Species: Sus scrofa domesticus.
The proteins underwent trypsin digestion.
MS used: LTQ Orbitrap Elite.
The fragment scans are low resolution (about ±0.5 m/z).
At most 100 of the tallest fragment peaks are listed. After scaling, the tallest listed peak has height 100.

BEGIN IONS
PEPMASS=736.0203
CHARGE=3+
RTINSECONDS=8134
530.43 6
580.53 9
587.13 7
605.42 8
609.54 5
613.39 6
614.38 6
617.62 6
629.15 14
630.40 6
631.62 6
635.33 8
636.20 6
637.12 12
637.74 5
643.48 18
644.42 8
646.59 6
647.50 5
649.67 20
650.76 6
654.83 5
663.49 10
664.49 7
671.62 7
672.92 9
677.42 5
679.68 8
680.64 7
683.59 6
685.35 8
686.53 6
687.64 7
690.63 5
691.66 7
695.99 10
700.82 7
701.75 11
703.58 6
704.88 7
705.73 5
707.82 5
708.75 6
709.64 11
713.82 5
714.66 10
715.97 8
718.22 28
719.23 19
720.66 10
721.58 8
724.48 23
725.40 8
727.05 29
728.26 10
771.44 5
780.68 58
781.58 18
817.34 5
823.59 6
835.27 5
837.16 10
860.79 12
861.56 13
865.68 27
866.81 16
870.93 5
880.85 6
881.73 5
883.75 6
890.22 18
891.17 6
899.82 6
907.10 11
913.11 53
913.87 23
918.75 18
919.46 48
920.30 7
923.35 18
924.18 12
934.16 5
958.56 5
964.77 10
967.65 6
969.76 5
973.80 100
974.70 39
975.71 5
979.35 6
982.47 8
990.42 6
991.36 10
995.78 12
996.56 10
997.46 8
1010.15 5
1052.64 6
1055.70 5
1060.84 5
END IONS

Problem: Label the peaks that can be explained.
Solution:
780.68,y14 2+
837.16,y15 2+
865.68,y16 2+
919.46,b9
920.30,b9 13C
973.80,y18 2+

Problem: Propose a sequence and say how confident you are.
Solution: FLTDGITGNESLEEAVHSMR
ID confidence: confident

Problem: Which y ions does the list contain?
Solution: y14, y15, y16 and y18.